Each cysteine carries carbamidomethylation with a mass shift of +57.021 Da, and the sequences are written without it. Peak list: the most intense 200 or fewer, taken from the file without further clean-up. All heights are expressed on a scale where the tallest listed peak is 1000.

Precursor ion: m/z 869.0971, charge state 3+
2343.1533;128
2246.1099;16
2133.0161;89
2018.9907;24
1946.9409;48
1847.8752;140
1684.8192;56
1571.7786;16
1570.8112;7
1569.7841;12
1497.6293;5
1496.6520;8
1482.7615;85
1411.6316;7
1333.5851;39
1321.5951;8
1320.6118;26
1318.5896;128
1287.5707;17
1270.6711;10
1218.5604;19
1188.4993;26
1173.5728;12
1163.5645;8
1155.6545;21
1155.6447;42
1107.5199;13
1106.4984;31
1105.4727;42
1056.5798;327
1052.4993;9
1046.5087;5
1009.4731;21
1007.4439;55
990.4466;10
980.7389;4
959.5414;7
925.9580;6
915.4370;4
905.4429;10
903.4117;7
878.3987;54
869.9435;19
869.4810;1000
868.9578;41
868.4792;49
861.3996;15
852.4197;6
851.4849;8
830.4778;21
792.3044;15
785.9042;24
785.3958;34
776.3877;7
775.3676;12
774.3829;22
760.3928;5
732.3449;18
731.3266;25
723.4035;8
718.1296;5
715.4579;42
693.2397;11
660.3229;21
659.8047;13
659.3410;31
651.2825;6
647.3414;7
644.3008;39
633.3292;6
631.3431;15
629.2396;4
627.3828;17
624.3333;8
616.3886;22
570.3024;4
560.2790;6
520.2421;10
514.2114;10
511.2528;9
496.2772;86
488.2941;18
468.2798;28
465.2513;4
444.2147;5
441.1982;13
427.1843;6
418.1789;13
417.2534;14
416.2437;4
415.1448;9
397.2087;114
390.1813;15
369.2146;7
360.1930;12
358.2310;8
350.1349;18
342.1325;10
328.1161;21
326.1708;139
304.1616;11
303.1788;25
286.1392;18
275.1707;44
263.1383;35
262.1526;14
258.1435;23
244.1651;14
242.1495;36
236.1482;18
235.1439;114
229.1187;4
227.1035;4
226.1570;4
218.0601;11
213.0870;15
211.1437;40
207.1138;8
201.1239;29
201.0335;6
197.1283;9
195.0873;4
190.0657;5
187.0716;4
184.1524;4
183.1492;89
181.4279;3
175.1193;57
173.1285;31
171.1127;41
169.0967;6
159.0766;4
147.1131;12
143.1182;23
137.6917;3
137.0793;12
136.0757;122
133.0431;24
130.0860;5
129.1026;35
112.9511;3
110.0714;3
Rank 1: VYPLDAVYDSPDDVPEDVKANKR
Est. probability: 99%
Alternative assignments: nothing close
Modifications: none; Chemical formula: C115H177N29O40; Calculated monoisotopic mass: 2604.2708 Da; Protein match: enoyl-[acyl-carrier-protein] reductase (NADH) (LOC100824053, I1GXN7); Protein positions: 150-172; Organism: Brachypodium distachyon
Peak assignments: immonium Y (136.0757); immonium Y 13C (137.0793); internal AV-CO (143.1182); internal DA-CO (159.0766); internal AV (171.1127); y_1 (175.1193); internal PL-CO (183.1492); internal PL-CO 13C (184.1524); internal DA (187.0716); internal VP (197.1283); internal LD-CO (201.1239); internal PL (211.1437); internal PD (213.0870); internal PE (227.1035); internal LD (229.1187); a_2 (235.1439); a_2 13C (236.1482); b_2 (263.1383); internal DAV (286.1392); internal PLD (326.1708); internal PDD (328.1161); internal PED (342.1325); y_6^2+ (358.2310); b_3 (360.1930); internal PLDA (397.2087); internal DSPD (415.1448); y_3 (417.2534); internal PDDV (427.1843); internal DVPE (441.1982); y_4 (488.2941); internal PLDAV (496.2772); b_5-H2O (570.3024); y_5 (616.3886); a_6 (631.3431); b_6 (659.3410); y_6 (715.4579); y_14-H2O^2+ (776.3877); y_14^2+ (785.3958); y_14^2+ 13C (785.9042); y_7 (830.4778); y_16-H2O^2+ (915.4370); y_8 (959.5414); y_9 (1056.5798); y_10 (1155.6447); y_21-NH3^2+ (1163.5645); y_11 (1270.6711); y_13 (1482.7615); y_14 (1569.7841); y_15 (1684.8192); y_16 (1847.8752); y_17 (1946.9409); y_19 (2133.0161); y_20 (2246.1099); y_21 (2343.1533)

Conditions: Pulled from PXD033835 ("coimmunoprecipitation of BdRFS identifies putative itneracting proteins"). Sample species: Brachypodium distachyon. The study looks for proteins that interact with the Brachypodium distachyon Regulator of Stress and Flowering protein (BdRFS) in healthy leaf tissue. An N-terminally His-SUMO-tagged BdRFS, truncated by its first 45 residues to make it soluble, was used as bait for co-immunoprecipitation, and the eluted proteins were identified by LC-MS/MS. Sample details: material: leaf; health: healthy; extract: co-immunoprecipitation eluate, in-gel trypsin digest. The proteins were cleaved with trypsin. The mass spectrometer used for acquisition was Q Exactive HF. Fragment peaks have been charge-reduced to 1+ wherever their charge could be determined.